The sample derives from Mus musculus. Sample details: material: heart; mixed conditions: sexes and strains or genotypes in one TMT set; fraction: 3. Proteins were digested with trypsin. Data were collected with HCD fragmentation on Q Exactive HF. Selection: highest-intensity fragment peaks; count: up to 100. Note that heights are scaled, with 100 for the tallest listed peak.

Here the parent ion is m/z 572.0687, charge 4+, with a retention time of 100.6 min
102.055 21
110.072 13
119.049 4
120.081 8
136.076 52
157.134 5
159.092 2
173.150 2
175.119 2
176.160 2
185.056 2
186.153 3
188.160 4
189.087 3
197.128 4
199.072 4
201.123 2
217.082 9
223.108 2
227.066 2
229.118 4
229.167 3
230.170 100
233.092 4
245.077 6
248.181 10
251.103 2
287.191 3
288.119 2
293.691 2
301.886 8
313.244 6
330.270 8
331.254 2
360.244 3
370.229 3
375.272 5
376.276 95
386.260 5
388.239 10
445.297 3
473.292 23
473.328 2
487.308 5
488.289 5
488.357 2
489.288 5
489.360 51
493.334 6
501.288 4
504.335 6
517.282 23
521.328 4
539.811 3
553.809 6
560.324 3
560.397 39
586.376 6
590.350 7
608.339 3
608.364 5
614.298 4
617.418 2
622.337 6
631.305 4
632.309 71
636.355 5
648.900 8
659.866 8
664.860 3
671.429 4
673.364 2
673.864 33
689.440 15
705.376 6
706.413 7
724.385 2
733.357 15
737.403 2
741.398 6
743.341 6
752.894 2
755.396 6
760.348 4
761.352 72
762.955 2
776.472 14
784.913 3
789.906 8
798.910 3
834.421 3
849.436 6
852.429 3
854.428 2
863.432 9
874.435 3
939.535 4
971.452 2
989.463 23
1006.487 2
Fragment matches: y1 +K[+229.1629] at 376.28; y2 +L at 489.36; y3 +A at 560.40; y4 +E at 689.44; y5 +S at 776.47; y6 +Y at 939.54; y7²⁺ +K[+229.1629] at 648.90; y8²⁺ +D at 706.41; y9²⁺ +L at 762.96; b1 +[+229.1629]-G at 287.19; b2 +T at 388.24; b3 +E at 517.28; b4 +D at 632.31; b5 +E at 761.35; b6 +L at 874.44; b7 +D at 989.46; b8²⁺ +K[+229.1629] at 673.86; b9²⁺ +Y at 755.40; b10²⁺ +S at 798.91; b11²⁺ +E at 863.43; y4-H2O at 671.43; b2-H2O at 370.23; b4-H2O at 614.30; b5-H2O at 743.34; b7-H2O at 971.45; b8-H2O²⁺ at 664.86; b10-H2O²⁺ at 789.91; b11-H2O²⁺ at 854.43; a2 at 360.24; a3 at 489.29; a5 at 733.36; internal SE-CO at 189.09; internal SE-H2O at 199.07; internal LD-CO at 201.12; internal SE at 217.08; internal YS-CO at 223.11; internal ED-H2O at 227.07; internal LD at 229.12; internal YS-H2O at 233.09; internal ED at 245.08; internal YS at 251.10; internal SEA at 288.12; internal DK[+229.1629]-CO at 445.30; internal DK[+229.1629] at 473.29; internal K[+229.1629]Y-CO at 493.33; internal K[+229.1629]Y at 521.33; internal LDK[+229.1629] at 586.38; internal K[+229.1629]YS-H2O at 590.35; internal K[+229.1629]YS at 608.36; internal DK[+229.1629]Y at 636.36; internal K[+229.1629]YSE at 737.40; Imm-E at 102.06; Imm-Y at 136.08; tag ion at 230.17
Best candidate: [+229.1629]-GTEDELDK[+229.1629]YSEALK[+229.1629]
Confidence in the match: secure
Monoisotopic mass: 2284.2407 Da; Intensity explained: 81%; Backbone bonds with an ion: 13 of 13; Observed mass: 2284.246 Da